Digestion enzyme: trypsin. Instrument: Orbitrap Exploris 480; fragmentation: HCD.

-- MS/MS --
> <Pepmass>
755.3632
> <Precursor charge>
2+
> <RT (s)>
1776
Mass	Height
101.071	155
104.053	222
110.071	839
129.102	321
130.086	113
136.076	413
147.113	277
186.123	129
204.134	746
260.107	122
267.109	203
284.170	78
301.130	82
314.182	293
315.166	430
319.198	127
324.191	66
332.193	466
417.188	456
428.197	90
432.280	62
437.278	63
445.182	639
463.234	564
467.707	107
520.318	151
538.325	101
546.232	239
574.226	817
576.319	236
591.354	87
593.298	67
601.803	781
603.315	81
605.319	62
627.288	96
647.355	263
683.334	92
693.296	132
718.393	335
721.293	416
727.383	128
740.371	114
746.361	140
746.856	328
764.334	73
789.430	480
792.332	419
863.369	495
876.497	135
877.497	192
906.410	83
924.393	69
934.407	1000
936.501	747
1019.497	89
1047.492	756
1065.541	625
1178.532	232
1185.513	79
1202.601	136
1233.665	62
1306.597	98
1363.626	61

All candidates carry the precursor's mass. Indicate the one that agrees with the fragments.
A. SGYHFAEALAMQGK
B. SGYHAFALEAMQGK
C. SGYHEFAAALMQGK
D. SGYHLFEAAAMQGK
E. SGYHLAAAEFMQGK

Answer: C
Matched ions (b and y): 17 for A, 13 for B, 23 for C, 14 for D and 13 for E.

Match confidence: 0.99
Labelled peaks:
101.071 → imm. Q
104.053 → imm. M
110.071 → imm. H
129.102 → y1-18
130.086 → y1-17
136.076 → imm. Y
147.113 → y1
186.123 → y2-18
204.134 → y2
260.107 → int. MQ
267.109 → int. HE
301.130 → int. YH
314.182 → y3-18
315.166 → y3-17
332.193 → y3
417.188 → a4
445.182 → b4
463.234 → y4
467.707 → b9^2
546.232 → a5
574.226 → b5
576.319 → y5
601.803 → y11^2
647.355 → y6
683.334 → y12^2
693.296 → a6
718.393 → y7
721.293 → b6
746.361 → p-18^2
746.856 → p-17^2
764.334 → a7
789.430 → y8
792.332 → b7
863.369 → b8
906.410 → a9
934.407 → b9
936.501 → y9
1019.497 → a10
1047.492 → b10
1065.541 → y10
1178.532 → b11
1202.601 → y11
1306.597 → b12